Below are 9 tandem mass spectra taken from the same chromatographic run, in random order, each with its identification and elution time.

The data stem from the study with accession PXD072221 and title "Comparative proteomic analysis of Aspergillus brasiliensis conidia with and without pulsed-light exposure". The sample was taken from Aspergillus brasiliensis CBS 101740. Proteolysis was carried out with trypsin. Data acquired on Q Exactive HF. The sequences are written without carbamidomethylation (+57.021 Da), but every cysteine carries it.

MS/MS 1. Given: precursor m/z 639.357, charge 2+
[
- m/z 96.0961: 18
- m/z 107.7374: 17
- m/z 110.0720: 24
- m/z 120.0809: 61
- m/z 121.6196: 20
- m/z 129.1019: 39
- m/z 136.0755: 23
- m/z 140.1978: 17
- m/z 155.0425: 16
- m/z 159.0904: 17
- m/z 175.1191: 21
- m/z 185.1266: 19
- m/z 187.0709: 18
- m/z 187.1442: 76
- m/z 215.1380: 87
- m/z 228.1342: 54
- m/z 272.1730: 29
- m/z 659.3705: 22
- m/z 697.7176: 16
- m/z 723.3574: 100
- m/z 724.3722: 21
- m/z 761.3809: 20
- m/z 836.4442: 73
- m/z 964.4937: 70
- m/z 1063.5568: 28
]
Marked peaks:
120.0809	immonium F
175.1191	y1
187.1442	a2
215.1380	b2
228.1342	VQ internal
723.3574	y6
836.4442	y7
964.4937	y8
1063.5568	y9
Rank 1: TLVQIGLCAFR
Chance of being right: 99%
Also possible: none
RT (min): 70.0

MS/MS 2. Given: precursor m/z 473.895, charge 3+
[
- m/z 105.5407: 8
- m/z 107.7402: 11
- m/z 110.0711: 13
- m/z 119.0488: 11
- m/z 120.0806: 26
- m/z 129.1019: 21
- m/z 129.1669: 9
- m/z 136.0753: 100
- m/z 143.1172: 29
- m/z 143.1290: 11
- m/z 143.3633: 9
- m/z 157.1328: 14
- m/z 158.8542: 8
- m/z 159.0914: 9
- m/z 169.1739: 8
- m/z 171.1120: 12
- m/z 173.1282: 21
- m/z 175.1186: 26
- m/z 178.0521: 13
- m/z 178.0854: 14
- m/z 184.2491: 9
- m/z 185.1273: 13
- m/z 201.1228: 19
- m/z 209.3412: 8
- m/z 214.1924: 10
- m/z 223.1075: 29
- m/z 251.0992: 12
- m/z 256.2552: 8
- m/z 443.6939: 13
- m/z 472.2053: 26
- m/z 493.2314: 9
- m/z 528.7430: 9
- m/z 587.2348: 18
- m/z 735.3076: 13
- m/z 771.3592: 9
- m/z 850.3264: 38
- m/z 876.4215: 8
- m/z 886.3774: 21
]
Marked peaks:
110.0711	immonium H
136.0753	immonium Y
143.1172	AV-CO internal
157.1328	LA-CO internal
171.1120	AV internal
173.1282	SL-CO internal
175.1186	y1
185.1273	LA internal
201.1228	SL internal
223.1075	a2
251.0992	b2
443.6939	y7^2+
472.2053	y3
493.2314	y8^2+
528.7430	y9^2+
587.2348	y4
771.3592	y6
886.3774	y7
Rank 1: YSLAVDAIDHCR
Chance of being right: 99%
Also possible: none
RT (min): 39.6

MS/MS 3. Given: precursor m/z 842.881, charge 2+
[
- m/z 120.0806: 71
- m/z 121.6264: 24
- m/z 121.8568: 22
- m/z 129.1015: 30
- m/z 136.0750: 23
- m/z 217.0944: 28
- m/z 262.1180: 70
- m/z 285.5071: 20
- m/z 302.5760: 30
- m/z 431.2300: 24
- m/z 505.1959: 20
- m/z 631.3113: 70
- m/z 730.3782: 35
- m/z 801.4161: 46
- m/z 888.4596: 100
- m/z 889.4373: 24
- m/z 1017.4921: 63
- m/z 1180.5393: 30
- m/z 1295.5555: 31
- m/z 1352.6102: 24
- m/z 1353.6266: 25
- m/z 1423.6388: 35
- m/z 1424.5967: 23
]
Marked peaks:
120.0806	immonium F
136.0750	immonium Y
262.1180	b2
431.2300	y3
505.1959	b5
631.3113	y5
730.3782	y6
801.4161	y7
888.4596	y8
1017.4921	y9
1180.5393	y10
1295.5555	y11
1352.6102	y12
1423.6388	y13
Rank 1: FNAGDYESAVAEQQR
Chance of being right: 99%
Also possible: none
RT (min): 43.5

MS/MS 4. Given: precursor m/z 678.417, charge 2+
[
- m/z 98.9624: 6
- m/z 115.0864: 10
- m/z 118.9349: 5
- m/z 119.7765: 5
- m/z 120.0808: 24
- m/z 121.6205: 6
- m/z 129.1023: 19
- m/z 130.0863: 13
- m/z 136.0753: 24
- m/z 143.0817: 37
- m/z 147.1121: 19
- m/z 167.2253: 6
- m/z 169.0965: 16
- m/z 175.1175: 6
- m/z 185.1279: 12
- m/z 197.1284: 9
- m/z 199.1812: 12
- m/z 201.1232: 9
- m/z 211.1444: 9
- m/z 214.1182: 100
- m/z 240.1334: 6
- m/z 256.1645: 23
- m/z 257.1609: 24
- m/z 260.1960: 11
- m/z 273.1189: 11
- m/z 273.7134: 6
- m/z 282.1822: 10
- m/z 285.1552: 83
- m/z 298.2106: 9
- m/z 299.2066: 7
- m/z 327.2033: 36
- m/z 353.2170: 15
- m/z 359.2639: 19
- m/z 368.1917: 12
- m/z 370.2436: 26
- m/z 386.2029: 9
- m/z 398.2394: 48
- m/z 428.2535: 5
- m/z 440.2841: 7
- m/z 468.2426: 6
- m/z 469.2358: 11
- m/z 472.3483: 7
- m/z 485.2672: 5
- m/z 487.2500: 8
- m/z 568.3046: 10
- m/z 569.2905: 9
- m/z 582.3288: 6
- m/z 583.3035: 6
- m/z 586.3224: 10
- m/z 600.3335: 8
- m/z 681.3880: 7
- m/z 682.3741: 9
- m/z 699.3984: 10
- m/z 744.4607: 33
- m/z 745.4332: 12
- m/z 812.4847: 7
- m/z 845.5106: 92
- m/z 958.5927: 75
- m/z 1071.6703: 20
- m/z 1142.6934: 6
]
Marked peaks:
115.0864	a2
129.1023	y1-H2O
130.0863	y1-NH3
143.0817	b2
147.1121	y1
185.1279	AL internal
214.1182	b3
256.1645	AAL internal
257.1609	a4
260.1960	y2
273.1189	TGN internal
285.1552	b4
298.2106	ALI internal
327.2033	AAAL internal
359.2639	y3
370.2436	a5
386.2029	ITGN internal
398.2394	b5
472.3483	y4
744.4607	y7
845.5106	y8
958.5927	y9
1071.6703	y10
Rank 1: AAAALITGNTIVIK
Chance of being right: 99%
Also possible: none
RT (min): 55.8

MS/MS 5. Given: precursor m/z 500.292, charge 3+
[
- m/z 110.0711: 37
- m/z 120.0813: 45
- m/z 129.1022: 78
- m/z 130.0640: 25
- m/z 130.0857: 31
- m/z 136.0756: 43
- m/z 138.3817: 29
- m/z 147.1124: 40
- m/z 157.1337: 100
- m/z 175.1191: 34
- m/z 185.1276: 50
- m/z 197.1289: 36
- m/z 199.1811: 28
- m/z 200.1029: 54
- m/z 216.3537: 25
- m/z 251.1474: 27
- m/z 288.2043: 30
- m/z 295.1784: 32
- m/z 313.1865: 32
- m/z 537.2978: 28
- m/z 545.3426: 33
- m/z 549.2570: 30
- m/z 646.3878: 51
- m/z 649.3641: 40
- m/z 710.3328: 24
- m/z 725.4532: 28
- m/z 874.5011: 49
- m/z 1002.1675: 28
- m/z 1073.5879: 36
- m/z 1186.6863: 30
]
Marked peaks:
129.1022	y1-H2O
130.0857	y1-NH3
147.1124	y1
157.1337	a2
185.1276	b2
200.1029	AQ internal
295.1784	b3-H2O
313.1865	b3
537.2978	y9^2+
545.3426	y4
646.3878	y5
649.3641	y11-NH3^2+
874.5011	y7
1073.5879	y9
1186.6863	y10
Rank 1: LAQIAQDITELRK
Chance of being right: 99%
Also possible: none
RT (min): 45.3

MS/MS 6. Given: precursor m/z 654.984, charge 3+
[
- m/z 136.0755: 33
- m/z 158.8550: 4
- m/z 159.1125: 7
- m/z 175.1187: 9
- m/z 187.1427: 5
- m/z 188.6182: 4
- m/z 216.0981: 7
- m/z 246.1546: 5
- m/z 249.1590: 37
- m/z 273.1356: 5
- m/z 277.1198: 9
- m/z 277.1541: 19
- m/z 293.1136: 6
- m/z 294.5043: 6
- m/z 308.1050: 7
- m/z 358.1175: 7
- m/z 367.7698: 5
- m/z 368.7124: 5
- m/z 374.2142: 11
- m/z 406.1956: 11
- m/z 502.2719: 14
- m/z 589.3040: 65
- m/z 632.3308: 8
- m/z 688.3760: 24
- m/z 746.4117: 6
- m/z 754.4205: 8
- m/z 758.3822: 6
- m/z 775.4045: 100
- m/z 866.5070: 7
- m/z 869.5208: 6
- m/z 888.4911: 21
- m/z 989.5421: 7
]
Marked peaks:
136.0755	immonium Y
175.1187	y1
216.0981	NT internal
246.1546	y2
249.1590	a2
277.1198	EF internal
277.1541	b2
293.1136	YE internal
308.1050	FC internal
374.2142	y3
406.1956	b3
502.2719	y4
589.3040	y5
688.3760	y6
758.3822	y7-NH3
775.4045	y7
888.4911	y8
989.5421	y9
Rank 1: LYEFFCNTLSVSQQAR
Chance of being right: 99%
Also possible: none
RT (min): 72.1

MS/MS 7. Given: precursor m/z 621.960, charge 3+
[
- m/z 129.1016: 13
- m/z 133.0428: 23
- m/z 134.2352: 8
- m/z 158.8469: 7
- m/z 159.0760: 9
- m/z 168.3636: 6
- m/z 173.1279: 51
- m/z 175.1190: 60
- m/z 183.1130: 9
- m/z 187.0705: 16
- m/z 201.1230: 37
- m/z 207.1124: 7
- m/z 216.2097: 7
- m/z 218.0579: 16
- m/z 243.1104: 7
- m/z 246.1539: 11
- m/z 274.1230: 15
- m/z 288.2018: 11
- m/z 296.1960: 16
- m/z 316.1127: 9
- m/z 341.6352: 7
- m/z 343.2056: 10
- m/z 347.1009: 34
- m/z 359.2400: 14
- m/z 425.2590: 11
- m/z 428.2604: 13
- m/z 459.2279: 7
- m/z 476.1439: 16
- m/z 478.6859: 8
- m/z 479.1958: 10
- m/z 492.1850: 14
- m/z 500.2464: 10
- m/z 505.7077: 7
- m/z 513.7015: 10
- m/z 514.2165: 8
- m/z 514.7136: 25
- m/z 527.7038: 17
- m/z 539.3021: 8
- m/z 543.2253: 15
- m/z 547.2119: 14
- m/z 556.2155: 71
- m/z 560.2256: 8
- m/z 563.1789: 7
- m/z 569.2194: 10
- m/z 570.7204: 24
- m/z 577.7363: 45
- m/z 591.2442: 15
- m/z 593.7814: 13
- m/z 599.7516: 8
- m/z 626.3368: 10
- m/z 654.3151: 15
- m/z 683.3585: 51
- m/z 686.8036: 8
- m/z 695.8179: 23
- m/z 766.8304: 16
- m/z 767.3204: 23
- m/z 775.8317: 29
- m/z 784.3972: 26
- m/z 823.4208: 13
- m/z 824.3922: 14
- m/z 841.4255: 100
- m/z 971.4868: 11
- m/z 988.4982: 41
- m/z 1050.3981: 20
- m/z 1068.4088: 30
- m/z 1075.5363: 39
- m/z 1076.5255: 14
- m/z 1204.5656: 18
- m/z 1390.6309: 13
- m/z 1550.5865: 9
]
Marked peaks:
133.0428	immonium C(cam)
159.0760	GT internal
173.1279	a2
175.1190	y1
183.1130	b2-H2O
187.0705	GE internal
201.1230	b2
218.0579	CG internal
274.1230	IC internal
288.2018	y2
296.1960	b3-H2O
316.1127	GEE internal
347.1009	CGE internal
425.2590	y3
476.1439	CGEE internal
539.3021	y4
593.7814	y11-H2O^2+
626.3368	y5
683.3585	y6
686.8036	y13-H2O^2+
695.8179	y13^2+
766.8304	y14-H2O^2+
767.3204	y14-NH3^2+
775.8317	y14^2+
784.3972	y7
823.4208	y8-H2O
824.3922	y8-NH3
841.4255	y8
988.4982	y9
1075.5363	y10
1204.5656	y11
1390.6309	y13
Rank 1: ISICGEESFGTGSNHIR
Chance of being right: 99%
Also possible: none
RT (min): 38.0

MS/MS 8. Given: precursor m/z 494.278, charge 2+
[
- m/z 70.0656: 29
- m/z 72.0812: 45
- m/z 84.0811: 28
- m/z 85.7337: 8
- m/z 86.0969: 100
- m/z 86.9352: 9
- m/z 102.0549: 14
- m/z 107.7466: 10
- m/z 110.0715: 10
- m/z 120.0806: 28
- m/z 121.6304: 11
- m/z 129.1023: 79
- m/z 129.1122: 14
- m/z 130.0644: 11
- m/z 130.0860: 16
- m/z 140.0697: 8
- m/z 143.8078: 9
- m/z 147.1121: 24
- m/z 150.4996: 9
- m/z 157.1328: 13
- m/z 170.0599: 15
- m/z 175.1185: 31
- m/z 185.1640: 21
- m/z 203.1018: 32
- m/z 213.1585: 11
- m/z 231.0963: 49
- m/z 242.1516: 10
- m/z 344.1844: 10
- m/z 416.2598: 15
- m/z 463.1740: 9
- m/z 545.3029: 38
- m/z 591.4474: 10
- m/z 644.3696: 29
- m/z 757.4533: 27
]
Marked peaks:
72.0812	immonium V
86.0969	immonium L/I
102.0549	immonium E
129.1122	immonium R
175.1185	y1
185.1640	LV-CO internal
203.1018	a2
213.1585	LV internal
231.0963	b2
344.1844	b3
416.2598	y4
545.3029	y5
644.3696	y6
757.4533	y7
Rank 1: TELVEAIGR
Chance of being right: 99%
Also possible: none
RT (min): 38.3

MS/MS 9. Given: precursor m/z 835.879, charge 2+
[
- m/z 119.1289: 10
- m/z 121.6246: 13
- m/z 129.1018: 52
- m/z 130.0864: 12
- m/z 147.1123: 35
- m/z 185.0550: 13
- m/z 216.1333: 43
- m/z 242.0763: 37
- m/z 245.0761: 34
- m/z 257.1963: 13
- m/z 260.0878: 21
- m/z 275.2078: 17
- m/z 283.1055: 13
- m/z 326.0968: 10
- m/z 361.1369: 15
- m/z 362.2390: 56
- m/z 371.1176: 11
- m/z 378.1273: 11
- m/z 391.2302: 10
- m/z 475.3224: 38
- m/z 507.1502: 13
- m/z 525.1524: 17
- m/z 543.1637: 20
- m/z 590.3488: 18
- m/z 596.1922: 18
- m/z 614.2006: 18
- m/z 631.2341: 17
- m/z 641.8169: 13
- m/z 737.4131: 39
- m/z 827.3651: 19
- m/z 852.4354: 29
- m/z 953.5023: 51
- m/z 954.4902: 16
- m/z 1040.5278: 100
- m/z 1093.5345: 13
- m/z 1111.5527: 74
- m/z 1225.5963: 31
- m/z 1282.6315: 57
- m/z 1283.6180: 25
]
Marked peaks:
129.1018	y1-H2O
130.0864	y1-NH3
147.1123	y1
216.1333	SK internal
242.0763	b3-H2O
245.0761	DE internal
257.1963	y2-H2O
260.0878	b3
275.2078	y2
362.2390	y3
371.1176	b4-H2O
378.1273	DFD internal
475.3224	y4
543.1637	b6-NH3
590.3488	y5
614.2006	b7-NH3
631.2341	b7
641.8169	y12^2+
737.4131	y6
827.3651	prec-NH3^2+
852.4354	y7
953.5023	y8
1040.5278	y9
1093.5345	y10-H2O
1111.5527	y10
1225.5963	y11
1282.6315	y12
Rank 1: GSDEGNASTDFDISKK
Chance of being right: 99%
Also possible: none
RT (min): 23.2